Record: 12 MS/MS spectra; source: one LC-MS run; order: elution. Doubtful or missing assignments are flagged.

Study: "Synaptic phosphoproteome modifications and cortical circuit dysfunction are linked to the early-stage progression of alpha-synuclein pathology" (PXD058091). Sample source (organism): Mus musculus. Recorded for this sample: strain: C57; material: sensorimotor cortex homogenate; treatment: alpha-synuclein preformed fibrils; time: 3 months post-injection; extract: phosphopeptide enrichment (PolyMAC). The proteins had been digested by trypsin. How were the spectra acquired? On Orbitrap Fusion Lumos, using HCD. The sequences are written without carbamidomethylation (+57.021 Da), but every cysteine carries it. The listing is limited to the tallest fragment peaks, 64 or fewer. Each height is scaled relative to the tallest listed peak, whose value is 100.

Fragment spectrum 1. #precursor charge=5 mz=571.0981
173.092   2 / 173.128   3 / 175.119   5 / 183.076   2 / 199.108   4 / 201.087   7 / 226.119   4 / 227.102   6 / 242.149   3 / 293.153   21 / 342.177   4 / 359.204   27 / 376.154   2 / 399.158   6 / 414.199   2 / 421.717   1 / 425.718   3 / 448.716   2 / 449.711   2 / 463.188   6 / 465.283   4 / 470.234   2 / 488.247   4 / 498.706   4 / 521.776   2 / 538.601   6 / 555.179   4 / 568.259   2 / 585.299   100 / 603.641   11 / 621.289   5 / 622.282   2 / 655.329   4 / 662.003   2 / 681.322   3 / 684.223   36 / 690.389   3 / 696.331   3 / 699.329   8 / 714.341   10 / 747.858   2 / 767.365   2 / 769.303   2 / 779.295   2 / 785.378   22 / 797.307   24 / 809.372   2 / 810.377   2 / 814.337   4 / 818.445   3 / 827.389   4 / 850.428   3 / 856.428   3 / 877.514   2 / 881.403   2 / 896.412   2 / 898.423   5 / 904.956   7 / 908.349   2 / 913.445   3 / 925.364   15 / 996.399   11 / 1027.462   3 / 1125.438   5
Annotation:
175.119,y1
850.428,y7
425.718,y7^2
655.329,y11^2
856.428,y15^2
904.956,y16^2
603.641,y16^3
465.283,b5
690.389,b7
818.445,b8
Putative peptide: KPPAAPQQPQPPAPHPPQHPQNQAHR (good, 90%)

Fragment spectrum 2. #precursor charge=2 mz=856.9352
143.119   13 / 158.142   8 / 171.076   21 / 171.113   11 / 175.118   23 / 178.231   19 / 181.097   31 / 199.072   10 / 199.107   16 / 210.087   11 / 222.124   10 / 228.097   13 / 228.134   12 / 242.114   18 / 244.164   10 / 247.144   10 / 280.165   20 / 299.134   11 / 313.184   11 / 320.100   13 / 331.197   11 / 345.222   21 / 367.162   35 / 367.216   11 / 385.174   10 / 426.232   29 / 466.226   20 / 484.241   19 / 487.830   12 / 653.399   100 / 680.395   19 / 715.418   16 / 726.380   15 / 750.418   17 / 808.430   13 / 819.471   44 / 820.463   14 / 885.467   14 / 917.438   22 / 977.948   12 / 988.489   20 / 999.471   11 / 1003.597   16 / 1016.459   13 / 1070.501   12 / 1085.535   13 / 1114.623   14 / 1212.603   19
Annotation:
244.164,y2
331.197,y3
653.399,y6
917.438,y8
988.489,y9
385.174,b4
484.241,b5
313.184,y3-H2O
819.471,y8-H3PO4
1003.597,y10-H3PO4
1212.603,y11-NH3
367.162,b4-H2O
466.226,b5-H2O
426.232,internal PTVQ
Putative peptide: ADPTVQLAPS[Phospho]PPKSPK (firm, 99%)

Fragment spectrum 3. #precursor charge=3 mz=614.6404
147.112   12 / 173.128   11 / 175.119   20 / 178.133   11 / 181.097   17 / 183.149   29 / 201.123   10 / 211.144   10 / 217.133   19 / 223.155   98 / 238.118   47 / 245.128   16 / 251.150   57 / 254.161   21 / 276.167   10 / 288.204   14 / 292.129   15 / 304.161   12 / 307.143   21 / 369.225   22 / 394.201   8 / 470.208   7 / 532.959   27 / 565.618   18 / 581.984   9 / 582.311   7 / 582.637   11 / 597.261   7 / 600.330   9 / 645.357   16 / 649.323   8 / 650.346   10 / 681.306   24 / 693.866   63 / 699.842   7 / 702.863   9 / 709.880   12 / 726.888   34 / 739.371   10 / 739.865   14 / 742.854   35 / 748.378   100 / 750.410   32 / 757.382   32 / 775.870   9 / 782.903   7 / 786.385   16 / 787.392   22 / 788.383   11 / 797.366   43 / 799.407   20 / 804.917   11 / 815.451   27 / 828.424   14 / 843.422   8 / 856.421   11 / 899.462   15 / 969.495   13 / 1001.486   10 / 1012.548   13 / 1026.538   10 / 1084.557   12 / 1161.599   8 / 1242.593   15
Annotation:
175.119,y1
304.161,y2
787.392,y6
394.201,y6^2
742.854,y12^2
565.618,y14^3
245.128,b2
856.421,y7-H3PO4
969.495,y8-H3PO4
650.346,y11-H3PO4^2
693.866,y12-H3PO4^2
750.410,y13-H3PO4^2
217.133,a2
581.984,precursor-H3PO4^3
Putative peptide: FPISTTKIS[Phospho]PKEEER (firm, 98%)

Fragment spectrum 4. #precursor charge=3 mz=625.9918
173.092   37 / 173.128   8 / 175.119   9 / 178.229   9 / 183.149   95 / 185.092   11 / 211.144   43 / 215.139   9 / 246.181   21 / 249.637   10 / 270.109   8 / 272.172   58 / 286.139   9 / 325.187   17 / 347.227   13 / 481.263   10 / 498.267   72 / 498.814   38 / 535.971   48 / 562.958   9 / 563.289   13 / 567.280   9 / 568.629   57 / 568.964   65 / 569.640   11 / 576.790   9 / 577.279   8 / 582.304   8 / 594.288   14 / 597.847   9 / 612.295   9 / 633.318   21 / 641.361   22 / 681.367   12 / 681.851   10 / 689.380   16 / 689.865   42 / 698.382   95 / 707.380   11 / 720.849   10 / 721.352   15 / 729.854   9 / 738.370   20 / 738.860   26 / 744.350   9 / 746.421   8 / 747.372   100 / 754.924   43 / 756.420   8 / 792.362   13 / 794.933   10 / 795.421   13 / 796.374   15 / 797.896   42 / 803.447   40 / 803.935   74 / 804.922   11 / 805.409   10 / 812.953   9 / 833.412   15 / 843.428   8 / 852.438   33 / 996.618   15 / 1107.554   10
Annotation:
246.181,y2
347.227,y3
996.618,y9
498.814,y9^2
582.304,y10^2
747.372,y13^2
852.438,y15^2
568.629,y15^3
173.092,b2
215.139,y4-NH3^2
597.847,y11-H3PO4^2
641.361,y12-H3PO4^2
698.382,y13-H3PO4^2
738.370,y13-H2O^2
738.860,y13-NH3^2
754.924,y14-H3PO4^2
803.447,y15-H3PO4^2
843.428,y15-H2O^2
567.280,b6-NH3
325.187,internal PLN
568.964,y15^3+i
Putative peptide: ATPLNSES[Phospho]PVRTPVTVK (good, 95%)

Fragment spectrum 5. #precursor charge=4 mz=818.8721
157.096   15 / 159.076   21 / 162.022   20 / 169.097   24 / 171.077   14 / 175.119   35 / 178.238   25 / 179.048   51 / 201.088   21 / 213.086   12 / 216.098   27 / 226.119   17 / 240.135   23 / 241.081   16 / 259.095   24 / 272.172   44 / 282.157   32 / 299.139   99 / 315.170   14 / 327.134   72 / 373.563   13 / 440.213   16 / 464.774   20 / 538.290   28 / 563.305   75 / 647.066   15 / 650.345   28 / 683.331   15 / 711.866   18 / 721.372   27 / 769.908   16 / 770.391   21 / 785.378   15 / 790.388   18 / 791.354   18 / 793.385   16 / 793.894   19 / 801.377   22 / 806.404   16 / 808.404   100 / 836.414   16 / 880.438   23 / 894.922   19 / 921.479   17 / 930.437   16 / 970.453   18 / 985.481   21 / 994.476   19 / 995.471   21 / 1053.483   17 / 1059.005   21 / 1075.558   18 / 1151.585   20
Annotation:
175.119,y1
563.305,y5
282.157,y5^2
650.345,y6
721.372,y7
808.404,y8
921.479,y9
1075.558,y11
538.290,y11^2
327.134,b2
790.388,y8-H2O
994.476,y19-H3PO4^2
299.139,a2
159.076,internal SA
216.098,internal NT
Putative peptide: YYVNTTTNETTWERPSSS[Phospho]PGISASPGPHR (speculative, 35%); alternatively YYVNTTTNETTWERPS[Phospho]SSPGISASPGPHR (speculative, 10%); alternatively YYVNTTTNETTWERPSS[Phospho]SPGISASPGPHR (speculative, 10%); alternatively YYVNTTTNETT[Phospho]WERPSSSPGISASPGPHR (speculative, 10%); alternatively something else (speculative, 35%)
Too few site-determining ions to place the modification firmly.

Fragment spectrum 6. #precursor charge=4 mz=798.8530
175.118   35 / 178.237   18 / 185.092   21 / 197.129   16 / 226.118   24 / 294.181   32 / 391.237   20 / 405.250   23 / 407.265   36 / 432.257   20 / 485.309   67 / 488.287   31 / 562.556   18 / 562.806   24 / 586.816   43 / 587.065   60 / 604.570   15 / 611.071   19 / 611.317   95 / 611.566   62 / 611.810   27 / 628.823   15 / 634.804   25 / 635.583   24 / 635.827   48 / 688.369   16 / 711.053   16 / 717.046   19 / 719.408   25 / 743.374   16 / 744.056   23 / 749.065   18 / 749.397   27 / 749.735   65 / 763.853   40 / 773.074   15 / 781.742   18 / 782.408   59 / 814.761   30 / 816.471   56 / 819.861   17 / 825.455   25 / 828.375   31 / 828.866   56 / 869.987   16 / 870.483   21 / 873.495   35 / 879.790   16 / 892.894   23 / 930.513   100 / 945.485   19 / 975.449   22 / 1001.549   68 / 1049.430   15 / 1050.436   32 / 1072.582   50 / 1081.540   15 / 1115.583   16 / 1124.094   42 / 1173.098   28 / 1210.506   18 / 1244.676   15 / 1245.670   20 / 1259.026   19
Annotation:
175.118,y1
432.257,y3
634.804,y10^2
763.853,y12^2
828.375,y13^2
892.894,y14^2
819.861,y13-NH3^2
1049.430,y17-H2O^2
816.471,b9-H2O
Putative peptide: TAPPVLPTGY[Phospho]DSEEEEESRPMSYDEKR (speculative, 35%); alternatively T[Phospho]APPVLPTGYDSEEEEESRPMSYDEKR (speculative, 10%); alternatively TAPPVLPTGYDS[Phospho]EEEEESRPMSYDEKR (speculative, 10%); alternatively something else (tentative, 45%)
Too few site-determining ions to place the modification firmly.

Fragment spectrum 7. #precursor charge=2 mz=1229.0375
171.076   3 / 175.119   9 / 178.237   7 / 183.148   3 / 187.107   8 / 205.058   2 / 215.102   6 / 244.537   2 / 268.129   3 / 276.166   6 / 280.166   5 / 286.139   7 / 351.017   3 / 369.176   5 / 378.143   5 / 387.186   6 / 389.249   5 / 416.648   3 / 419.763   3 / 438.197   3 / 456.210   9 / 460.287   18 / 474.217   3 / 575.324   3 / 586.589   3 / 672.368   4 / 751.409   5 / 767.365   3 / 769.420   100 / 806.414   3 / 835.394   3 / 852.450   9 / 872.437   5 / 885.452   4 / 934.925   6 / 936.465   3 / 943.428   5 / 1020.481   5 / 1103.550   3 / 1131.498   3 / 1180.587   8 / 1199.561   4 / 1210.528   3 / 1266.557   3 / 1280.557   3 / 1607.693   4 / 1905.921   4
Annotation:
175.119,y1
276.166,y2
389.249,y3
460.287,y4
672.368,y6
769.420,y7
215.102,b2
286.139,b3
387.186,b4
474.217,b5
751.409,y7-H2O
852.450,y8-H3PO4
943.428,y17-H3PO4^2
268.129,b3-H2O
369.176,b4-H2O
456.210,b5-H2O
187.107,a2
378.143,internal PIS[Phospho]
Putative peptide: DVATSPIS[Phospho]PTENNTT[Phospho]PPDALTR (fair, 80%); alternatively DVATSPISPT[Phospho]ENNTT[Phospho]PPDALTR (speculative, 5%); alternatively something else (speculative, 15%)
Too few site-determining ions to place the modification firmly.

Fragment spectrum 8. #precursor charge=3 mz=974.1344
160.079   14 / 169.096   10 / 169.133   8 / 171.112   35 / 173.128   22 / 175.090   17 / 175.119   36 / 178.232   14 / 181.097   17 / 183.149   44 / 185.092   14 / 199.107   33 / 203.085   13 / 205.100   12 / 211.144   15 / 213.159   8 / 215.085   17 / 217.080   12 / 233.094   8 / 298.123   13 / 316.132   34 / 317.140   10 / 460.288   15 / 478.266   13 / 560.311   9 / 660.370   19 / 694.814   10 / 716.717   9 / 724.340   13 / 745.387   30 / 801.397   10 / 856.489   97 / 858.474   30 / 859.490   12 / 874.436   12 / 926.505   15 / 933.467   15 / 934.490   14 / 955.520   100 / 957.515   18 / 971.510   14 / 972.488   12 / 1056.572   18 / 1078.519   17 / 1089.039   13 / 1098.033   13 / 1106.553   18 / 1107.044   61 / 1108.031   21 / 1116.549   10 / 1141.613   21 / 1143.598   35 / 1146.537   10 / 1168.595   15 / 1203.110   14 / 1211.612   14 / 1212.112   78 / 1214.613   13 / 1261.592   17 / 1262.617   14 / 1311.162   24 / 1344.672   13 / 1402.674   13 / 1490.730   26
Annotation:
175.119,y1
745.387,y6
858.474,y7
955.520,y8
478.266,y8^2
1056.572,y9
1143.598,y10
1214.613,y11
203.085,b2
1106.553,y21-H3PO4^2
1146.537,y21-H2O^2
1211.612,y23-H3PO4^2
175.090,a2
Putative peptide: MAPTPIPTRS[Phospho]PSDSSTASTPIAEQIER (tentative, 45%); alternatively MAPTPIPTRSPSDSS[Phospho]TASTPIAEQIER (speculative, 10%); alternatively MAPTPIPTRSPSDS[Phospho]STASTPIAEQIER (speculative, 10%); alternatively MAPTPIPTRSPS[Phospho]DSSTASTPIAEQIER (speculative, 10%); alternatively something else (speculative, 25%)
Too few site-determining ions to place the modification firmly.

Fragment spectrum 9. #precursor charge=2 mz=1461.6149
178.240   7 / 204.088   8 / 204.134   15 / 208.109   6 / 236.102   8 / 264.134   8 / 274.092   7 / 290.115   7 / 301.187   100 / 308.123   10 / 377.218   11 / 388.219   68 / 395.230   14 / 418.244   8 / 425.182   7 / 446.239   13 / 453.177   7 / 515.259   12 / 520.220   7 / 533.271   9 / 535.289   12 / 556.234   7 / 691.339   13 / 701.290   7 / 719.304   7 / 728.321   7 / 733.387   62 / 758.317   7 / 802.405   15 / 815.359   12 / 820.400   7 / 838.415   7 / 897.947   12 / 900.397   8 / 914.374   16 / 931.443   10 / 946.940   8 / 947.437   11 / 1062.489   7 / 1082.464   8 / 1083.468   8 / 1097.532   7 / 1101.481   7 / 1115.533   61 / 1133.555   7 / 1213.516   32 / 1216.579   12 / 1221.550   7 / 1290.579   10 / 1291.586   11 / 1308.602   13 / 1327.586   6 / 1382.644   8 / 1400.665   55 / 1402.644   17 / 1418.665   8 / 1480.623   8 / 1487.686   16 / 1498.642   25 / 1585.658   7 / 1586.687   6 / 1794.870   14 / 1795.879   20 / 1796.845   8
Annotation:
204.134,y2
301.187,y3
388.219,y4
535.289,y5
733.387,y7
900.397,y8
1213.516,y11
701.290,y13^2
1498.642,y14
1585.658,y15
946.940,y18^2
308.123,b3
719.304,b6
802.405,y8-H3PO4
931.443,y9-H3PO4
1115.533,y11-H3PO4
1216.579,y12-H3PO4
1400.665,y14-H3PO4
1480.623,y14-H2O
1487.686,y15-H3PO4
1794.870,y18-H3PO4
897.947,y18-H3PO4^2
290.115,b3-H2O
453.177,b4-H2O
758.317,b7-H2O
395.230,internal PPLS
947.437,y18^2+i
1795.879,y18-H3PO4+i
Putative peptide: GYSYFTGSS[Phospho]PPLSPSTPSES[Phospho]PTFSPGK (fair, 75%); alternatively GYSYFTGS[Phospho]SPPLSPSTPSES[Phospho]PTFSPGK (speculative, 25%)
Too few site-determining ions to place the modification firmly.

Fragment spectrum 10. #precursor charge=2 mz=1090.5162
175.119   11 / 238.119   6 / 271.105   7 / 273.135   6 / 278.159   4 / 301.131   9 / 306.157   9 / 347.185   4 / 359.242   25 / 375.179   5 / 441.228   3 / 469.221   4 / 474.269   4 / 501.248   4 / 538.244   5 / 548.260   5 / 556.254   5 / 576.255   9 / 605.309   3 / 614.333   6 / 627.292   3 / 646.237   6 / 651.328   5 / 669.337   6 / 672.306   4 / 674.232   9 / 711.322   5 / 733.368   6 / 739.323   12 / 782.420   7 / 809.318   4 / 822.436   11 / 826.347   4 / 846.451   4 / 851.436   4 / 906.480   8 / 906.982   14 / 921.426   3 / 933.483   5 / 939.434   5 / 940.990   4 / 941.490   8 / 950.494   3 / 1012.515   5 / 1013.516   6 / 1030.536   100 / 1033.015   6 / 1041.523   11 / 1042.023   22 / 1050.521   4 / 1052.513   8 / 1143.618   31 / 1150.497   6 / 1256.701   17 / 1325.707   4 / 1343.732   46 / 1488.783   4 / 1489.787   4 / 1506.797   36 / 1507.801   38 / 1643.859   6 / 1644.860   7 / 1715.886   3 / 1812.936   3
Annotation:
175.119,y1
359.242,y3
474.269,y4
605.309,y5
733.368,y6
846.451,y7
933.483,y8
1030.536,y9
1143.618,y10
1256.701,y11
1343.732,y12
1506.797,y13
1643.859,y14
822.436,y14^2
906.480,y16^2
674.232,b6
1150.497,b10
1012.515,y9-H2O
1013.516,y9-NH3
1488.783,y13-H2O
1489.787,y13-NH3
940.990,y17-H3PO4^2
271.105,b3-H3PO4
576.255,b6-H3PO4
739.323,b7-H3PO4
826.347,b8-H3PO4
939.434,b9-H3PO4
1052.513,b10-H3PO4
646.237,a6
1041.523,precursor-H3PO4^2
273.135,internal HY-CO
301.131,internal HY
306.157,internal PAH
469.221,internal PAHY
501.248,internal HYSL
556.254,internal PAHYS
669.337,internal PAHYSL
672.306,internal PSLQMD
906.982,y16^2+i
941.490,y17-H3PO4^2+i
1042.023,precursor-H3PO4^2+i
1507.801,y13+i
1644.860,y14+i
Putative peptide: SNS[Phospho]PAHYSLLPSLQMDALR (good, 85%); alternatively S[Phospho]NSPAHYSLLPSLQMDALR (speculative, 15%)
Too few site-determining ions to place the modification firmly.

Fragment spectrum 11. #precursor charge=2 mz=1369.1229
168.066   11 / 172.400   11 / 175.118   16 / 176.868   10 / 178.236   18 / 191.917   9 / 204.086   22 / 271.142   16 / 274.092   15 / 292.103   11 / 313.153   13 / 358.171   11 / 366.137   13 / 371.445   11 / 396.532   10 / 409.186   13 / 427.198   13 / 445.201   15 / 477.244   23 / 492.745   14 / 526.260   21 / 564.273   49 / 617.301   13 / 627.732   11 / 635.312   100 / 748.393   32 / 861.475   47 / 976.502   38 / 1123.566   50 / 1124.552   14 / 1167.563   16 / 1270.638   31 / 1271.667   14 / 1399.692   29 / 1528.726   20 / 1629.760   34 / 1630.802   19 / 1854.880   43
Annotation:
175.118,y1
477.244,y4
564.273,y5
635.312,y6
748.393,y7
861.475,y8
976.502,y9
1123.566,y10
1270.638,y11
1399.692,y12
1528.726,y13
1629.760,y14
1854.880,y16
271.142,b3
358.171,b4
445.201,b5
617.301,y6-H2O
427.198,b5-H2O
526.260,b6-H2O
Putative peptide: AAQSSVTAS[Phospho]PQTEEFFDLIASSQSR (fair, 80%); alternatively AAQSSVT[Phospho]ASPQTEEFFDLIASSQSR (speculative, 15%)
Too few site-determining ions to place the modification firmly.

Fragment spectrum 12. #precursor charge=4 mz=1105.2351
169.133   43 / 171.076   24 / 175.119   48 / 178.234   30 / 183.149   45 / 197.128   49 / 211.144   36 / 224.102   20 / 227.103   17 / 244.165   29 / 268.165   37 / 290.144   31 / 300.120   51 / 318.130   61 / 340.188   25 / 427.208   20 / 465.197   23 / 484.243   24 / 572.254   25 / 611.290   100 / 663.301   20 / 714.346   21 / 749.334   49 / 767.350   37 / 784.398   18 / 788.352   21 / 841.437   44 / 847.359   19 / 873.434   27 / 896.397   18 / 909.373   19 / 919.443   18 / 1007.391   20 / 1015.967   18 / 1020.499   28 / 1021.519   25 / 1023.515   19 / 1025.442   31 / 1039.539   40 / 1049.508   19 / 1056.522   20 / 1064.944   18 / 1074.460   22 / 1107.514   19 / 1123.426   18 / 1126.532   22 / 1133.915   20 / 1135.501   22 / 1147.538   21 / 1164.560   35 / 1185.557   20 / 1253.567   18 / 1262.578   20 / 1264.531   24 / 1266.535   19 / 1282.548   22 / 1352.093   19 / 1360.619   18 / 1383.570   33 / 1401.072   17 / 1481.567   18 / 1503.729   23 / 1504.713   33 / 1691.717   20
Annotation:
175.119,y1
290.144,y2
427.208,y3
611.290,y5
1123.426,y9
1481.567,y12
1691.717,y14
318.130,b3
465.197,b4
663.301,b6
873.434,b8
1020.499,b9
1107.514,b10
1164.560,b11
1503.729,b14
767.350,y7-H3PO4
896.397,y8-H3PO4
1025.442,y9-H3PO4
1282.548,y11-H3PO4
1383.570,y12-H3PO4
909.373,y16-H3PO4^2
1401.072,y25-NH3^2
171.076,b2-H2O
300.120,b3-H2O
169.133,internal PV-CO
183.149,internal PL-CO
197.128,internal PV
211.144,internal PL
227.103,internal EP
268.165,internal GPL
340.188,internal PLE
572.254,internal PVACGS
Putative peptide: TSEFPTPLFSGPLEPVACGSVISEGS[Phospho]PLTEQEESS[Phospho]PSHDR (fair, 75%); alternatively TSEFPTPLFSGPLEPVACGSVISEGS[Phospho]PLTEQEES[Phospho]SPSHDR (speculative, 5%); alternatively something else (speculative, 20%)
Too few site-determining ions to place the modification firmly.